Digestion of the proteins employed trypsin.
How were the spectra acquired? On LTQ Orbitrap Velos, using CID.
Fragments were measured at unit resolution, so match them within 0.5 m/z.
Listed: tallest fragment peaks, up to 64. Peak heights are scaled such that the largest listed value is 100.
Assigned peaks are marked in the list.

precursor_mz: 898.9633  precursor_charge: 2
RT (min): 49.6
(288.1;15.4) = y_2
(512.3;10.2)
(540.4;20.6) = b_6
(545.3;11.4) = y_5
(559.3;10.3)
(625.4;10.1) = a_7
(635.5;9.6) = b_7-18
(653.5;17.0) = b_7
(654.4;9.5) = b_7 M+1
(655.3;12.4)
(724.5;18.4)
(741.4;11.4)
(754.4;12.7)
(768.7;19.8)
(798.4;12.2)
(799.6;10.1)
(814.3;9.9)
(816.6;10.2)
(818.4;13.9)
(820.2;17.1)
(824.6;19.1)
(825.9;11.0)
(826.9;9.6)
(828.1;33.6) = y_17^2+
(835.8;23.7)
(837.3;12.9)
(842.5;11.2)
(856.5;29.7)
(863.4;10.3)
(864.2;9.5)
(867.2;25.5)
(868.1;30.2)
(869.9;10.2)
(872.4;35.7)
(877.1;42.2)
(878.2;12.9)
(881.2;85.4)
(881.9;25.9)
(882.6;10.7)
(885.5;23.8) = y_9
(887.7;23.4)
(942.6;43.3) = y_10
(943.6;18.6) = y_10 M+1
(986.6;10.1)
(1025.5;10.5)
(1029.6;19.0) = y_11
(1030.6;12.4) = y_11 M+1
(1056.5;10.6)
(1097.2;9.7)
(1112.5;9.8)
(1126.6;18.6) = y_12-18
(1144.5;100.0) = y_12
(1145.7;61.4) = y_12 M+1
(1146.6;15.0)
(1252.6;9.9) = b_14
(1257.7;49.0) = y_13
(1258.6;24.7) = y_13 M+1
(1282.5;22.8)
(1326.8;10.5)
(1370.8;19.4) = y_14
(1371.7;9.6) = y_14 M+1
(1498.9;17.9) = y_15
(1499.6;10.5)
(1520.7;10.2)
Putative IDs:
1. AAGVQIIN(deam)SGGPGEAADIR - confident, 99%
Elemental formula: C75H125N23O28; Intensity explained: 43%; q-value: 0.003; Observed mass: 1795.912 Da; Order taken from the database: G3-V4, G11-E14, A15-D17, I18-R19